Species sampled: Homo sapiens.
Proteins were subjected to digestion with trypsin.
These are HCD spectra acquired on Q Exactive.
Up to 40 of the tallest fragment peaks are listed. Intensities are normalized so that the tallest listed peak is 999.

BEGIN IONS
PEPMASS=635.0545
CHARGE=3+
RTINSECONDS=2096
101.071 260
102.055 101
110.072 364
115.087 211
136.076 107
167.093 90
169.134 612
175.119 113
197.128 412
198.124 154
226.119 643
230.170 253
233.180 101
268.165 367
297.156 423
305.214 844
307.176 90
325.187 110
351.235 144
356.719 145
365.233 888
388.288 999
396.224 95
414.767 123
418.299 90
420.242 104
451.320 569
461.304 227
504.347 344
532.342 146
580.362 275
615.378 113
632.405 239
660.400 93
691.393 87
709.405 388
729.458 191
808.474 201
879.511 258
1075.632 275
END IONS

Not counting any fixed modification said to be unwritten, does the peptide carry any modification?
Yes. The peptide carries the following: a TMTpro tag on K5 and a TMTpro tag on K12.

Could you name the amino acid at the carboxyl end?
K, that is, lysine.

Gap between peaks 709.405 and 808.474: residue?
gap=99.069; residue=valine (V); residue mass=99.068

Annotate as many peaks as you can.
- y_1, 451.320
- y_2, 580.362
- y_3, 709.405
- y_4, 808.474
- y_5, 879.511
- y_7, 1075.632
- b_2, 197.128
- b_3, 325.187
- b_4, 396.224
- b_5(2+), 414.767
- y_3-H2O, 691.393
- b_3-H2O, 307.176
- a_2, 169.134
- internal-PVA, 268.165
- internal-PQA, 297.156
- internal-QAK(tmtpro), 632.405
- internal-PQAK(tmtpro), 729.458
- immonium Q, 101.071
- immonium E, 102.055
- whole tag, 305.214

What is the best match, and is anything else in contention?
1. VPQAK(tmtpro)PVAVEEK(tmtpro) (very strong, 99%)

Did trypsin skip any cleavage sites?
None.

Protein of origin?
Coiled-coil domain-containing protein 12 (CCDC12, Q8WUD4), residues 74 to 85.